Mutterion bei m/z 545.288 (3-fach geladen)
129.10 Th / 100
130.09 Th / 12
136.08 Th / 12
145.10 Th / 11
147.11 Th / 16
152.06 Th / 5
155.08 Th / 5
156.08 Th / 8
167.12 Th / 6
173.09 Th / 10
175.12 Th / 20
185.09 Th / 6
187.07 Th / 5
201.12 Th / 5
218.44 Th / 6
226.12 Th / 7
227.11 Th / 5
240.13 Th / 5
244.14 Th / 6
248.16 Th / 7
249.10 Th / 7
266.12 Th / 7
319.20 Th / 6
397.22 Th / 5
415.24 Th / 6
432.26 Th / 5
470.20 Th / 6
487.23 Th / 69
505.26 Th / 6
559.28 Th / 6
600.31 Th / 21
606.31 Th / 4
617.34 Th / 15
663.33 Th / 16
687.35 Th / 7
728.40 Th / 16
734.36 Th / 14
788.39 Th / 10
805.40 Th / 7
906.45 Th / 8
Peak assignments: 147.11 -> y1; 248.16 -> y2; 319.20 -> y3; 505.26 -> y5; 606.31 -> y6; 663.33 -> y7; 734.36 -> y8; 805.40 -> y9; 906.45 -> y10; 244.14 -> b2; 487.23 -> b4; 600.31 -> b5; 728.40 -> b6; 415.24 -> b7++; 129.10 -> y1-H2O; 130.09 -> y1-NH3; 788.39 -> y9-NH3; 687.35 -> y14-NH3++; 227.11 -> b2-NH3; 470.20 -> b4-NH3; 145.10 -> internal TA-CO; 155.08 -> internal TA-H2O; 173.09 -> internal TA; 187.07 -> internal GE
Matches: {"SRQDIKTAAGTGEATK": 0.99}
Modifications: none | Elemental formula: C66H116N22O26 | Intensity explained: 75% | Bond coverage: 12 of 15 | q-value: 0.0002 | Order not shown by the fragments: S1-R2, Q3-D4, G12-E13

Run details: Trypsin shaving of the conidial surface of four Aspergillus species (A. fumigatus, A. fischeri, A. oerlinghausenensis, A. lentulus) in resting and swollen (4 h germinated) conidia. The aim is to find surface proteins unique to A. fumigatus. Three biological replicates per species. Recorded for this sample: material: conidial surface peptides (trypsin shaving); medium: potato dextrose agar. The protein sample was treated with trypsin for digestion. The spectra were recorded on Q Exactive HF.